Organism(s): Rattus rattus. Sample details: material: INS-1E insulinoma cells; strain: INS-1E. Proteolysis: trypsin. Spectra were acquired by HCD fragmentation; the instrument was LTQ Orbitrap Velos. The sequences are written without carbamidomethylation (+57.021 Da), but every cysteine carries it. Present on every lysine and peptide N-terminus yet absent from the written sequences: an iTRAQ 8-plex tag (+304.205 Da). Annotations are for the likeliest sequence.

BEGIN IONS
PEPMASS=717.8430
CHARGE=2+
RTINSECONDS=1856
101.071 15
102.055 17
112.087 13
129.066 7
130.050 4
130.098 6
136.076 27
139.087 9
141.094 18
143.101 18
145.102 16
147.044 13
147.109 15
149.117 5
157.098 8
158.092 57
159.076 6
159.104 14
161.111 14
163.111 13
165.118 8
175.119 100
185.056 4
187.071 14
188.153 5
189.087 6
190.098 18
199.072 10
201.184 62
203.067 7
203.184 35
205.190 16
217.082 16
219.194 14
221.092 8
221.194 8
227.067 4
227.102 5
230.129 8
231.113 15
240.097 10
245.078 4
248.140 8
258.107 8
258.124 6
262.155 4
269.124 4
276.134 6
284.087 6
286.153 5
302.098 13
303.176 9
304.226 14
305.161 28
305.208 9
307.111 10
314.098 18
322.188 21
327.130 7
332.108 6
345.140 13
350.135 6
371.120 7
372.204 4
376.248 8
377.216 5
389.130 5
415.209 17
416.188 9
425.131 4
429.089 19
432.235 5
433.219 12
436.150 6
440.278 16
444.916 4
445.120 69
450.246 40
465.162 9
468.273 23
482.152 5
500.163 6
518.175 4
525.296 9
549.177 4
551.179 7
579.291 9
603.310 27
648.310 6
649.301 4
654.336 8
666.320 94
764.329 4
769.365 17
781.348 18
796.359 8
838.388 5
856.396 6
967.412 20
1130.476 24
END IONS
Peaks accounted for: 175.119 = y1 | 322.188 = y2 | 450.246 = y3 | 579.291 = y4 | 666.320 = y5 | 781.348 = y6 | 967.412 = y8 | 468.273 = b1 | 525.296 = b2 | 654.336 = b3 | 769.365 = b4 | 856.396 = b5 | 158.092 = y1-NH3 | 305.161 = y2-NH3 | 432.235 = y3-H2O | 433.219 = y3-NH3 | 648.310 = y5-H2O | 649.301 = y5-NH3 | 764.329 = y6-NH3 | 838.388 = b5-H2O | 440.278 = a1 | 284.087 = int GED-H2O | 302.098 = int GED | 314.098 = int EDS-H2O | 327.130 = int SEQ-H2O | 332.108 = int EDS | 345.140 = int SEQ | 389.130 = int GEDS | 101.071 = imm Q | 102.055 = imm E | 112.087 = imm R-NH3 | 136.076 = imm Y | 305.208 = intact tag
Candidate: YGEDSEQFR (99%)
PTMs: only the fixed ones | Monoisotopic mass: 1433.6730 Da | Cleavages seen: 8 of 8 | Observed mass: 1433.671 Da